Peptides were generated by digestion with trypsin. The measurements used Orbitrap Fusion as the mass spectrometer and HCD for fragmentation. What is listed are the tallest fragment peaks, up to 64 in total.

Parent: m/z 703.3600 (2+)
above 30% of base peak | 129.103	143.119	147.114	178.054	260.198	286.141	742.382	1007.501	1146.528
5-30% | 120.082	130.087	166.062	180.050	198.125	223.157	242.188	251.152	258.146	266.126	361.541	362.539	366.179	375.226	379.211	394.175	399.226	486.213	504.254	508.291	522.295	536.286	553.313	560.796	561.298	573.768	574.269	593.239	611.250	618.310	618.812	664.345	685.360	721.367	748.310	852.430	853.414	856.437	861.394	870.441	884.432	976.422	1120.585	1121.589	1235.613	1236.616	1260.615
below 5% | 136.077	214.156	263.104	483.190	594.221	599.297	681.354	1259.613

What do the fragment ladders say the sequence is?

Charge 2+ and m/z 703.3600 put the neutral mass of the precursor at 1404.705 Da.

y series from the C-terminal end, starting value H2O + H+ (19.018):
y1 147.114: +128.096 = K
y2 260.198: +113.084 = L/I
y3 375.226: +115.028 = D
y4 522.295: +147.069 = F
y5 685.360: +163.065 = Y
y6 742.382: +57.022 = G
y7 870.441: +128.059 = Q
y8 1007.501: +137.060 = H
y9 1120.585: +113.084 = L/I
y10 1235.613: +115.028 = D
MH+ exceeds the last y ion by 170.10, corresponding to L/I with the terminal +57.02

b ions: N-terminus first, starting mass one proton (1.007):
b2 286.141: +285.134 = a mass that would fit E + R, or V + W
b3 399.226: +113.085 = L/I
b4 536.286: +137.060 = H
b5 664.345: +128.059 = Q
b6 721.367: +57.022 = G
b7 884.432: +163.065 = Y
b9 1146.528: +262.096 = a mass that would fit D + F, or M + M
b10 1259.613: +113.085 = L/I
Between the last b ion and the whole peptide (MH+ - H2O): 128.09 = K

Matched to [Carbamidomethyl]-IDIHQGYFDLK, 1404.704 Da calc. Telling L from I takes more than these masses.

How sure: 85%
Assigned peaks:
| m/z | ion |
|---|---|
| 147.114 | y1 |
| 260.198 | y2 |
| 375.226 | y3 |
| 522.295 | y4 |
| 685.360 | y5 |
| 742.382 | y6 |
| 870.441 | y7 |
| 1007.501 | y8 |
| 504.254 | y8^2+ |
| 1120.585 | y9 |
| 560.796 | y9^2+ |
| 1235.613 | y10 |
| 618.310 | y10^2+ |
| 286.141 | b2 |
| 399.226 | b3 |
| 536.286 | b4 |
| 664.345 | b5 |
| 721.367 | b6 |
| 884.432 | b7 |
| 1146.528 | b9 |
| 573.768 | b9^2+ |
| 1259.613 | b10 |
| 129.103 | y1-H2O |
| 130.087 | y1-NH3 |
| 242.188 | y2-H2O |
| 852.430 | y7-H2O |
| 853.414 | y7-NH3 |
| 143.119 | a1 |
| 258.146 | a2 |
| 508.291 | a4 |
| 856.437 | a7 |
| 223.157 | internal-IH-CO |
| 251.152 | internal-IH |
| 263.104 | internal-FD |
| 266.126 | internal-HQ |
| 366.179 | internal-DIH |
| 379.211 | internal-IHQ |
| 483.190 | internal-GYFD |
| 486.213 | internal-HQGY |
| 120.082 | immonium F |
| 136.077 | immonium Y |
| 561.298 | y9^2+ iso1 |
| 574.269 | b9^2+ iso1 |
| 618.812 | y10^2+ iso1 |
| 1121.589 | y9 iso1 |
| 1236.616 | y10 iso1 |
| 1260.615 | b10 iso1 |